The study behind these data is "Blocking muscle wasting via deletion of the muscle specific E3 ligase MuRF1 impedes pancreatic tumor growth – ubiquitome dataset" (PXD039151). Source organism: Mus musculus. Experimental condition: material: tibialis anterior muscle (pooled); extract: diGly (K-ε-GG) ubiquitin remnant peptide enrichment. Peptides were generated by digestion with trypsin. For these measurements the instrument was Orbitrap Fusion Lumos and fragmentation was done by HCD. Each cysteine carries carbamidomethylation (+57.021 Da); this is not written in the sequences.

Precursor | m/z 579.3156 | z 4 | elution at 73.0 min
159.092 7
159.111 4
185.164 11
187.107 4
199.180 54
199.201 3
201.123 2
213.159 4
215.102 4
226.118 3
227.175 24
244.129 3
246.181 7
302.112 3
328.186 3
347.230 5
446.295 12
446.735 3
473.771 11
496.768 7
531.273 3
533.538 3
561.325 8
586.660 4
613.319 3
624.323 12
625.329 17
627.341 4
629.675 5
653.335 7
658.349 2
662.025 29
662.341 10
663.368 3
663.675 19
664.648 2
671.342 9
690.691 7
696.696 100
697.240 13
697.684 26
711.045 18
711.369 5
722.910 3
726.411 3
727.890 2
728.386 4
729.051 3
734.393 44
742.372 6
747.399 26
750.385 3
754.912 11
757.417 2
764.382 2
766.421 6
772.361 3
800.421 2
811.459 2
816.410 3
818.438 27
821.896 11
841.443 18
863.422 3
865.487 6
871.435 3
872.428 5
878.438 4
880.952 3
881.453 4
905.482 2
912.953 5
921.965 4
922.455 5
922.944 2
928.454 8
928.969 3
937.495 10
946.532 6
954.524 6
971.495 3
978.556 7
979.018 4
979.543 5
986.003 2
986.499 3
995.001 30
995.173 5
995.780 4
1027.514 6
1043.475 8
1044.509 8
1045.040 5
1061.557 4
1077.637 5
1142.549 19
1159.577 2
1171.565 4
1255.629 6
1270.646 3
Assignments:
mz,ion
696.70,y17³⁺
199.18,a2
734.39,y18³⁺
995.00,y16²⁺
818.44,y7
747.40,y6
227.18,b2
663.68,y16³⁺
625.33,y15³⁺
446.30,y4
624.32,y10²⁺
185.16,internal LV-CO
473.77,y8²⁺
937.50,y15²⁺
561.33,y5
246.18,y2
159.09,imm(W)
946.53,y8
347.23,y3
872.43,y14-NH3²⁺
213.16,internal LV
187.11,internal VD-CO
215.10,internal VD
1061.56,y9
627.34,b10²⁺
881.45,y14²⁺+i
328.19,internal LVD
986.50,y16-NH3²⁺
244.13,internal DK
880.95,y14²⁺
928.97,y15-NH3²⁺
302.11,internal DW
986.00,y16-H2O²⁺
800.42,y7-H2O
201.12,internal VT
Assignment: ILVDLERLDWDKAWDVTVK [99%]
Calculated mass: 2313.2369 Da | Explained intensity: 55% | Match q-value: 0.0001 | Measured neutral mass: 2313.233 Da | Stretches of unproven order: E6-D9, V18-K19